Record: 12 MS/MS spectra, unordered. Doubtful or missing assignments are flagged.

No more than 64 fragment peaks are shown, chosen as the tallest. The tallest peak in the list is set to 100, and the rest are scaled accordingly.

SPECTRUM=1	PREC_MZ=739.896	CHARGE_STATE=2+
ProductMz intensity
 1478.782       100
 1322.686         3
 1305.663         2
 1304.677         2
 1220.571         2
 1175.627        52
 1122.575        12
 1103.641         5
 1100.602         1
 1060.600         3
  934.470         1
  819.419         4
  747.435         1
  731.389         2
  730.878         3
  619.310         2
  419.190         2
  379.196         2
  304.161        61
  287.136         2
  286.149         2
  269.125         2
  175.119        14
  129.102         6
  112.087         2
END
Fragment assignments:
precursor: 1478.78
y2: 304.16
b10: 1175.63
y1: 175.12
b9: 1060.60
y2-H2O: 286.15
b11: 1304.68
precursor-NH3^2: 731.39
y10-NH3: 1220.57
b3: 379.20
y10^2: 619.31
R-NH3 immonium: 112.09
y2-NH3: 287.14
y3: 419.19
y9: 1100.60
Assignment: LKDVLLQVEDER with a sodium ion in place of a proton (+21.982 Da); the site is not settled 40%; else other 60%

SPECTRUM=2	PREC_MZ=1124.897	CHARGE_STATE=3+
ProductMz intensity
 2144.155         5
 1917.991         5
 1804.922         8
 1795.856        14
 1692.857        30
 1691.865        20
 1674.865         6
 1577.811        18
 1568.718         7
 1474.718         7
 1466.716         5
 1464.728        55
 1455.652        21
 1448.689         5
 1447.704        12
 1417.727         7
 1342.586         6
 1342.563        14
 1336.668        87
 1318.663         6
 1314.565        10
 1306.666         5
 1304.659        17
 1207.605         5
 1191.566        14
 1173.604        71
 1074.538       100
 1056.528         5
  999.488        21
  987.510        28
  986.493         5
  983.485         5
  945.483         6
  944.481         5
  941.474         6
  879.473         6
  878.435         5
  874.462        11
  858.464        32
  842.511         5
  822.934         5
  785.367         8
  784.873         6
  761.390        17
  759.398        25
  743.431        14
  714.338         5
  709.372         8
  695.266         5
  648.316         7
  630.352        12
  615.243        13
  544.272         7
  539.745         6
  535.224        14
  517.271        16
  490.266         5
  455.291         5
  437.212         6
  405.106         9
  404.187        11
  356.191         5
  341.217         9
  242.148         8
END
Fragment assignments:
y9: 1074.54
y11: 1336.67
y10: 1173.60
y12: 1464.73
y7: 858.46
y14+i: 1692.86
y8: 987.51
y6: 759.40
b14: 1455.65
y14: 1691.87
y13: 1577.81
y4: 517.27
b13: 1342.56
b17: 1795.86
PNHAD internal: 535.22
b12^2: 615.24
y12-NH3: 1447.70
y5: 630.35
y3: 404.19
a13: 1314.57
LIN internal: 341.22
b4-H2O: 405.11
b15^2+i: 785.37
y15: 1804.92
LQ internal: 242.15
PSSSGK internal: 544.27
b15: 1568.72
b15^2: 784.87
HADI internal: 437.21
y11-H2O: 1318.66
b7: 695.27
y9-H2O: 1056.53
NLQ internal: 356.19
Assignment: C(+47.98)PSSSGKPNHADILLINLQYVSEVEIINDR 65%; else other 35%

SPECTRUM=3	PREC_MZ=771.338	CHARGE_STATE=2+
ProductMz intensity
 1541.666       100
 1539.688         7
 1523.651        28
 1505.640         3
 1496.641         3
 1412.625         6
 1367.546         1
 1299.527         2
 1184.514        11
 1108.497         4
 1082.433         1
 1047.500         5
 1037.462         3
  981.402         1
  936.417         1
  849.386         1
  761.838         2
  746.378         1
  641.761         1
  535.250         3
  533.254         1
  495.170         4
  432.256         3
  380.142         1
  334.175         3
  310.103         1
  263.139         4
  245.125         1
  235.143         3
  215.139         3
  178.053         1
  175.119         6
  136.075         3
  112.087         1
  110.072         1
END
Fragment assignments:
precursor: 1541.67
y11: 1184.51
y1: 175.12
y13: 1412.63
y10: 1047.50
b4: 495.17
y4: 432.26
a2: 215.14
y12: 1299.53
R-NH3 immonium: 112.09
y12-NH3^2: 641.76
y2-NH3: 245.13
y7: 746.38
b13: 1367.55
Assignment: ELDDATEANEGLSR + a sodium ion in place of a proton (+21.982 Da) (site open) 90%

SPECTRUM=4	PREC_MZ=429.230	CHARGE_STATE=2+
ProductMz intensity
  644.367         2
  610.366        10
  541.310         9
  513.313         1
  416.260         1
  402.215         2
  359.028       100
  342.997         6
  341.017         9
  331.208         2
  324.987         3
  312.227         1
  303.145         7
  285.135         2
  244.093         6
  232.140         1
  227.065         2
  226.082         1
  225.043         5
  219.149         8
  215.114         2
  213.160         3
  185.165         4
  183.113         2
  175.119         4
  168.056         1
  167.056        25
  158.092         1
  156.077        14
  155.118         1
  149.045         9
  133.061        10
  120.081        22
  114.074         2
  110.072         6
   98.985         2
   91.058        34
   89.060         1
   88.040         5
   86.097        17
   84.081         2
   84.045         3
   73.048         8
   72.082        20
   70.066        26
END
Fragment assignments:
F immonium: 120.08
V immonium: 72.08
L/I immonium: 86.10
y1: 156.08
y2: 303.15
H immonium: 110.07
b2: 244.09
a1: 88.04
Q-NH3 immonium: 84.05
b2-NH3: 227.07
y2-H2O: 285.14
y3: 402.22
LVV internal: 312.23
b2-H2O: 226.08
Assignment: DQLVVFH 60%; else other 40%

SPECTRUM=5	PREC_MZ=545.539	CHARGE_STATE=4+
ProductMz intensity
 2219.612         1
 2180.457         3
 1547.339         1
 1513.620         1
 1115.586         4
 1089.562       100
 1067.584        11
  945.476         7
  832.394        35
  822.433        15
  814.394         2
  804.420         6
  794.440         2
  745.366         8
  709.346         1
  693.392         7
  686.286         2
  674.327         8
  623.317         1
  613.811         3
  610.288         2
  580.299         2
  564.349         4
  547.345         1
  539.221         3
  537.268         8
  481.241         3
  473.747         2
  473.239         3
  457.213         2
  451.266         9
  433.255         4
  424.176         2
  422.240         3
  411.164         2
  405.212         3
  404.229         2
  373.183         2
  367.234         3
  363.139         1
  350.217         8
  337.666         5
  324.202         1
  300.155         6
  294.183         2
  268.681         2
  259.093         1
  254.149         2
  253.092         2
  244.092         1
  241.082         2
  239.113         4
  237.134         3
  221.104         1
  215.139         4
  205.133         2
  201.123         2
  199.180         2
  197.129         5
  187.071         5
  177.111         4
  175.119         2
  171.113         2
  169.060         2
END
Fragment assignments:
y7: 832.39
b7: 822.43
b4: 451.27
y5: 674.33
b3: 350.22
y4: 537.27
y6: 745.37
y8: 945.48
b6: 693.39
IEG internal: 300.16
b7-H2O: 804.42
EG internal: 187.07
y5^2: 337.67
TI-H2O internal: 197.13
y10: 1115.59
b4-H2O: 433.26
b5: 564.35
TI internal: 215.14
HT internal: 239.11
y8^2: 473.24
y11-H2O^2: 613.81
y3-NH3: 405.21
VH internal: 237.13
HTIE internal: 481.24
y3: 422.24
SAHD internal: 411.16
HD internal: 253.09
EE-H2O internal: 241.08
y3-H2O: 404.23
IS internal: 201.12
EG-H2O internal: 169.06
y2: 294.18
a7: 794.44
y7-H2O: 814.39
GL internal: 171.11
y6^2: 373.18
DQ internal: 244.09
EE internal: 259.09
HT-H2O internal: 221.10
Assignment: IVHTIEEIEGLISAHDQFK 99%
Modifications: none | Termini: one end was not made by the enzyme

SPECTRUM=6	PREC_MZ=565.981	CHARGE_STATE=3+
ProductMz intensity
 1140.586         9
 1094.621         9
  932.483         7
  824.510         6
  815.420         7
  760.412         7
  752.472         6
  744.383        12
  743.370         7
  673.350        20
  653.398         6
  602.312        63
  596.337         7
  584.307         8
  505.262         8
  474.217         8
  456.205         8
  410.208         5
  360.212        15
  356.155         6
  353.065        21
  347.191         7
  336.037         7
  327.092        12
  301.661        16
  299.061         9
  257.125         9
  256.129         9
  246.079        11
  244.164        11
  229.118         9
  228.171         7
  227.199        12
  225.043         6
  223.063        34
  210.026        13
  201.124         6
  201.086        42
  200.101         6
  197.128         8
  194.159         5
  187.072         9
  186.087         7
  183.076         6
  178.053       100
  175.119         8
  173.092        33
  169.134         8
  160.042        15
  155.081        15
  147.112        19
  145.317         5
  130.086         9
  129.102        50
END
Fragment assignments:
y6: 602.31
y1-H2O: 129.10
b2: 201.09
a2: 173.09
y7: 673.35
y1: 147.11
y6^2: 301.66
y8: 744.38
b11: 1094.62
y1-NH3: 130.09
y12: 1140.59
PGT internal: 256.13
PGTAE internal: 456.21
y5: 505.26
y6-H2O: 584.31
y9: 815.42
b12^2: 596.34
y3: 347.19
b7: 752.47
b2-H2O: 183.08
b6: 653.40
Assignment: AEVKKPVEAAAPGTAEK 99%
Modifications: none | Termini: one end was not made by the enzyme

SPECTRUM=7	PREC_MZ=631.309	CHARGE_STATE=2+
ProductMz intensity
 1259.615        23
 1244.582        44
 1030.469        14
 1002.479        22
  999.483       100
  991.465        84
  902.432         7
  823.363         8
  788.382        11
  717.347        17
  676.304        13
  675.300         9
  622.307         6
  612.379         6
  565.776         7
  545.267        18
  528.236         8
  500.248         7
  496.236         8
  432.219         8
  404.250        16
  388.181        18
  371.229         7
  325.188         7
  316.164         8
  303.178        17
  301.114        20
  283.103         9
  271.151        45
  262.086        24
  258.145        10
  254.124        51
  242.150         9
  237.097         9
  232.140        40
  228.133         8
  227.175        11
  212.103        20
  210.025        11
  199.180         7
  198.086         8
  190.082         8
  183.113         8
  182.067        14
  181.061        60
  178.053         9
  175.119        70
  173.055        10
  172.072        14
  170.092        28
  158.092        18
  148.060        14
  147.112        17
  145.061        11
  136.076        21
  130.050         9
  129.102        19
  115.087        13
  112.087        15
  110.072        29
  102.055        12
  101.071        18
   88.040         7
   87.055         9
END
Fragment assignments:
y9: 991.47
y1: 175.12
b2-NH3: 254.12
b2: 271.15
y2: 232.14
a9: 1002.48
y1-NH3: 158.09
y5: 545.27
b6: 717.35
R-NH3 immonium: 112.09
b9: 1030.47
y6: 676.30
E immonium: 102.06
a1: 87.06
y5-NH3: 528.24
y9^2: 496.24
PAF internal: 316.16
y10-NH3^2: 565.78
precursor-H2O^2: 622.31
Assignment: NRPAFMPSEGR 99%
Modifications: none | Termini: one end was not made by the enzyme

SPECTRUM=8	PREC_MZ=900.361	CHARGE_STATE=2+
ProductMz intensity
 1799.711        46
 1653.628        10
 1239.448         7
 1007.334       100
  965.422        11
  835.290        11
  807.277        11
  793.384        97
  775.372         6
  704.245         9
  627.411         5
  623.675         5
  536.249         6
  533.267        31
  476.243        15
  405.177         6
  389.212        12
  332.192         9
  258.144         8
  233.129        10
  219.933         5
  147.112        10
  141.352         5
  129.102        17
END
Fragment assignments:
b11: 1007.33
y8: 793.38
precursor: 1799.71
y6: 533.27
y1-H2O: 129.10
y5: 476.24
y4: 389.21
b9: 835.29
y10: 965.42
y1: 147.11
y3: 332.19
b8: 704.25
y2-NH3: 258.14
y8-H2O: 775.37
PYGS internal: 405.18
Assignment: MGGGGT(-18.01)M(+15.99)NMGDPYGSGGQK 20%; else M(+15.99)GGGGT(-18.01)MNMGDPYGSGGQK 15%; else other 65%
These differ only in where the modification sits.

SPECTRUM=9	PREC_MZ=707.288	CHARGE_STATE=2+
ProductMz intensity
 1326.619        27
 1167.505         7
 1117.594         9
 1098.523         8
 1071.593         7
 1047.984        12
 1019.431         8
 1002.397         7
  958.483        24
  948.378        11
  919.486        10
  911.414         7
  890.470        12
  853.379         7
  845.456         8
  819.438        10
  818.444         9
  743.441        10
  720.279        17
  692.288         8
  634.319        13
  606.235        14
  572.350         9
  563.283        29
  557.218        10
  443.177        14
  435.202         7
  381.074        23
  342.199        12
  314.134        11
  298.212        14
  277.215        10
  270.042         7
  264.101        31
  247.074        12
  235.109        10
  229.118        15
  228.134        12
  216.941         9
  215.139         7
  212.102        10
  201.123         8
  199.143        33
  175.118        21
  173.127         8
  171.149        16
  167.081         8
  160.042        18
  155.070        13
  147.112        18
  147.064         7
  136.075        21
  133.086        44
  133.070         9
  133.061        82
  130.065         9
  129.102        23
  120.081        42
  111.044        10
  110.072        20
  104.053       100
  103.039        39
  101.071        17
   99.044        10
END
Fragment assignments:
M immonium: 104.05
y1: 133.06
y2: 264.10
Y immonium: 136.08
b6: 720.28
PTDE internal: 443.18
PTDEY internal: 606.24
y2-NH3: 247.07
PTD internal: 314.13
b8: 948.38
b2: 212.10
b5: 557.22
b9: 1019.43
a6: 692.29
b9-NH3: 1002.40
Assignment: NPTDEYLDAMMN 99%
Modifications: none | Termini: one end was not made by the enzyme

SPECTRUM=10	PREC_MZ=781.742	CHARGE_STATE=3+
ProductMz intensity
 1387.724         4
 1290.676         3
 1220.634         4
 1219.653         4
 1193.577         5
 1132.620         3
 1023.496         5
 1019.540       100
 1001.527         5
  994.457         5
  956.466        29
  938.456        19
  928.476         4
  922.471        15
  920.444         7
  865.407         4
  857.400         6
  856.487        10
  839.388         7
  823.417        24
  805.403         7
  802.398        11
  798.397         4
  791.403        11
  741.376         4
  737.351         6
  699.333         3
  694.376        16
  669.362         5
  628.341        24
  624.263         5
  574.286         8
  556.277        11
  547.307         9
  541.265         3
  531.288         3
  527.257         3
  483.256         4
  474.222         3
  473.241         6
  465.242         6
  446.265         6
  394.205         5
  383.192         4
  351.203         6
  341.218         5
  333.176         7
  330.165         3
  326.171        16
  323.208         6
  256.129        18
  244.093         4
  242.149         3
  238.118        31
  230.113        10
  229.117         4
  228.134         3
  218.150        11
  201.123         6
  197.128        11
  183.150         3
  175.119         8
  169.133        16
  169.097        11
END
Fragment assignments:
y9: 1019.54
PAS-H2O internal: 238.12
b11: 956.47
y7: 823.42
b11-H2O: 938.46
PAS internal: 256.13
VP-CO internal: 169.13
y6: 694.38
PVE internal: 326.17
VP internal: 197.13
PA internal: 169.10
y2: 218.15
y5: 547.31
PVEFT internal: 574.29
y3: 333.18
b10-H2O: 839.39
y7-H2O: 805.40
PVEF internal: 473.24
y2-NH3: 201.12
b10: 857.40
b6-H2O: 465.24
b14-H2O: 1193.58
y9-H2O: 1001.53
y11: 1219.65
PGLN(+0.98) internal: 383.19
LN(+0.98) internal: 229.12
b6: 483.26
a11: 928.48
b8: 699.33
y10: 1132.62
LN(+0.98)T internal: 330.17
Assignment: ASGPGLN(+0.98)TTGVPASLPVEFTIDAK 95%
Modifications: deamidation on N7

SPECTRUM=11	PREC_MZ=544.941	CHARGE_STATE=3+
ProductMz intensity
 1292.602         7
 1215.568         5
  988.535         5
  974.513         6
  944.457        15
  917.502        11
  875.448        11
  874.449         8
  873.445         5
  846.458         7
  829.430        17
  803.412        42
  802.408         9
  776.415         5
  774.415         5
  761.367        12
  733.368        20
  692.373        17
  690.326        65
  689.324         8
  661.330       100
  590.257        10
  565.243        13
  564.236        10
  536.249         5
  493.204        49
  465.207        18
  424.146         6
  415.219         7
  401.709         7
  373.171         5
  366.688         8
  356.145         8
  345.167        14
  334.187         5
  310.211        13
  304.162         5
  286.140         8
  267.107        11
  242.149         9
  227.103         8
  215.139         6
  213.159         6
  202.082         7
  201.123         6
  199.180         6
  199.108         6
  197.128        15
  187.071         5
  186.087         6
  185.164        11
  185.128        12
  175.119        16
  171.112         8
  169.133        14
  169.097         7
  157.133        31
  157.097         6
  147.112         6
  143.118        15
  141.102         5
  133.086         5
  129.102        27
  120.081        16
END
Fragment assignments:
a2: 157.13
y6: 829.43
y5: 692.37
F immonium: 120.08
y1: 175.12
y7: 944.46
b2: 185.13
b3: 242.15
y10: 1292.60
y6^2: 415.22
y2: 304.16
b10-NH3^2: 536.25
Assignment: ALGVSNFN(+0.98)HFQIER 95%
Modifications: deamidation on N8

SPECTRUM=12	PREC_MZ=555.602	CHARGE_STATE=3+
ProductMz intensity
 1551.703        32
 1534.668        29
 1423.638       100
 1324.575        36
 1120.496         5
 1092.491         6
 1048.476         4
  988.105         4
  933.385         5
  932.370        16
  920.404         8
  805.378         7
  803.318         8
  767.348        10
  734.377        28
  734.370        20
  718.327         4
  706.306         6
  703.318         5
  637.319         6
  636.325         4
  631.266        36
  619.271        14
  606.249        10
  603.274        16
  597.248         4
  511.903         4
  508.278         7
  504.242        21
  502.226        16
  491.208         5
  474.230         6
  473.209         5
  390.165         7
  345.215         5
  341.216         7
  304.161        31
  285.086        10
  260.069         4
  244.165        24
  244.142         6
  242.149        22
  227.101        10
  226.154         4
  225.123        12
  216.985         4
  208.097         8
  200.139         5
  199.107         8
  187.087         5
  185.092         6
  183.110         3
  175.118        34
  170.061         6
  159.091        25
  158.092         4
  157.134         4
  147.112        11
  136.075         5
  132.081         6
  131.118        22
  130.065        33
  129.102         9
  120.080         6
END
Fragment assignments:
y12: 1423.64
y11: 1324.58
y1: 175.12
y13: 1551.70
y2: 304.16
y13-NH3: 1534.67
b2: 242.15
y4: 504.24
y5: 619.27
b2-NH3: 225.12
y10^2: 606.25
y13-H2O^2: 767.35
y3-H2O^2: 208.10
b3: 341.22
y12-H2O^2: 703.32
y1-NH3: 158.09
y10-H2O^2: 597.25
Assignment: IQVLQQQADDAEER and a sodium ion in place of a proton (+21.982 Da), position not fixed by the fragments 90%

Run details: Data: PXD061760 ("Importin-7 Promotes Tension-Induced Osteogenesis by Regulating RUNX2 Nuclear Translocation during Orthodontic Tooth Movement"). The analysed material came from Rattus norvegicus. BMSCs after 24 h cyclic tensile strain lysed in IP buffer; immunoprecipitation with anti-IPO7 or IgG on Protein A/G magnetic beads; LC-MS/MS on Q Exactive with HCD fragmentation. The proteins were cleaved with trypsin. Instrument = Q Exactive. These are deconvoluted peaks, so an ion of higher charge, the precursor included, can appear at its 1+ m/z.